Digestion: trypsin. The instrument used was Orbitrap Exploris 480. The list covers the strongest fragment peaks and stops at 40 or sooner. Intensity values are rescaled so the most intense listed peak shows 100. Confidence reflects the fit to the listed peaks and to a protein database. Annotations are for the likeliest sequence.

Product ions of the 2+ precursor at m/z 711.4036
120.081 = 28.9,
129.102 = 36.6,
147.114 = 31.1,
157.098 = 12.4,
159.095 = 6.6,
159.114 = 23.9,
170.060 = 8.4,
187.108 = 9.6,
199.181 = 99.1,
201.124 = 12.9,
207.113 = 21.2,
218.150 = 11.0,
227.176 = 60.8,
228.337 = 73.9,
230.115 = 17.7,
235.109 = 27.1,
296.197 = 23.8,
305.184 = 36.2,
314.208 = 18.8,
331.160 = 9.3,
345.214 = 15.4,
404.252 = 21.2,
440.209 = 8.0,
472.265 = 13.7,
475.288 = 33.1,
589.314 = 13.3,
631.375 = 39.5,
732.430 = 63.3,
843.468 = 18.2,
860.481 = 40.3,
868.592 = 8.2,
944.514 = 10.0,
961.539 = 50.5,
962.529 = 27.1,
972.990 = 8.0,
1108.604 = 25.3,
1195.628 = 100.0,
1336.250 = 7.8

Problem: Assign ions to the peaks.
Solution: 147.114 [y1 +K] | 218.150 [y2 +A] | 305.184 [y3 +S] | 404.252 [y4 +V] | 475.288 [y5 +A] | 631.375 [y7 +GV] | 732.430 [y8 +T] | 860.481 [y9 +Q] | 961.539 [y10 +T] | 1108.604 [y11 +F] | 1195.628 [y12 +S] | 227.176 [b2 +LL] | 314.208 [b3 +S] | 129.102 [y1-H2O] | 201.124 [y2-NH3] | 843.468 [y9-NH3] | 944.514 [y10-NH3] | 472.265 [y10-H2O^2+] | 589.314 [y12-H2O^2+] | 296.197 [b3-H2O] | 199.181 [a2] | 157.098 [internal GV] | 159.114 [internal VS-CO] | 187.108 [internal VS] | 207.113 [internal SF-CO] | 230.115 [internal TQ] | 235.109 [internal SF] | 331.160 [internal TQT] | 120.081 [Imm-F]

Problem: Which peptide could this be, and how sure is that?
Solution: LLSFTQTGVAVSAK, 0.99